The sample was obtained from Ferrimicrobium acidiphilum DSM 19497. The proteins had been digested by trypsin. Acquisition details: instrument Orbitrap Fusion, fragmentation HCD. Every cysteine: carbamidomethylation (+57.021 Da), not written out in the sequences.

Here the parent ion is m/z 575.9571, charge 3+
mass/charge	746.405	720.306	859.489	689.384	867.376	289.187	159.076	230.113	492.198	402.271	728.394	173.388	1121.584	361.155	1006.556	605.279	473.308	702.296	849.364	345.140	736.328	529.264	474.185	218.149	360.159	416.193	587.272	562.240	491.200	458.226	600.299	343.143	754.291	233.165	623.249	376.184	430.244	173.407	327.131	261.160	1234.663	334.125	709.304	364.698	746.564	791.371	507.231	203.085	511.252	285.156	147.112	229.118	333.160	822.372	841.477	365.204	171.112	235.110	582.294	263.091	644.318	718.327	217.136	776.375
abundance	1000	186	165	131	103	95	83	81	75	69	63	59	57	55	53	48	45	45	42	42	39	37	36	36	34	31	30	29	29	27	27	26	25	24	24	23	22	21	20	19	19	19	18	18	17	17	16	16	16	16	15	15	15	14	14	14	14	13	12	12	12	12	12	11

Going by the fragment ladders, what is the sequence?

Neutral mass 1724.849 Da (precursor m/z 575.9571, 3+).

Beginning at water plus a proton (19.018), read the y ions from the C-terminus:
y1 147.112: +128.094 = K
y2 218.149: +71.037 = A
y3 289.187: +71.038 = A
y4 402.271: +113.084 = L/I
y5 473.308: +71.037 = A
y7 689.384: +216.076 = tentatively D + T, or E + S, order unknown
y8 746.405: +57.021 = G
y9 859.489: +113.084 = L/I
y10 1006.556: +147.067 = F
y11 1121.584: +115.028 = D
y12 1234.663: +113.079 = L/I
Subtracting the last y ion from MH+: 491.19 = an unresolved gap

The b ladder begins at 1.007 (a proton) and is read from the N-terminus:
b2 159.076: +158.069 = tentatively A + S, or G + T, order unknown
b3 230.113: +71.037 = A
b4 361.155: +131.042 = M
b5 492.198: +131.043 = M
b6 605.279: +113.081 = L/I
b7 720.306: +115.027 = D
b8 867.376: +147.070 = F

Sequence with mass gaps: <158.069>AMMLDFLG<216.076>ALAAK. Any L could be I.

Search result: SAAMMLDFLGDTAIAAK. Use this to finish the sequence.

SA accounts for the 158.069 gap (calc. 158.069).
DT accounts for the 216.076 gap (calc. 216.075).
Total: 1724.848 Da calculated, 1724.849 Da from the precursor.

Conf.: 99%
Assignments:
- 147.11: y1
- 159.08: b2
- 171.11: internal-LG
- 203.09: internal-AM
- 218.15: y2
- 229.12: internal-LD
- 230.11: b3
- 233.17: internal-FL-CO
- 261.16: internal-FL
- 289.19: y3
- 333.16: a4
- 334.13: internal-AMM
- 343.14: b4-H2O
- 345.14: internal-GDTA
- 360.16: internal-MLD
- 361.16: b4
- 364.70: y8-H2O^2
- 376.18: internal-LDF
- 402.27: y4
- 430.24: y9^2
- 473.31: y5
- 474.19: b5-H2O
- 491.20: internal-MMLD
- 492.20: b5
- 507.23: internal-MLDF
- 587.27: b6-H2O
- 605.28: b6
- 689.38: y7
- 702.30: b7-H2O
- 720.31: b7
- 728.39: y8-H2O
- 746.41: y8
- 841.48: y9-H2O
- 849.36: b8-H2O
- 859.49: y9
- 867.38: b8
- 1006.56: y10
- 1121.58: y11
- 1234.66: y12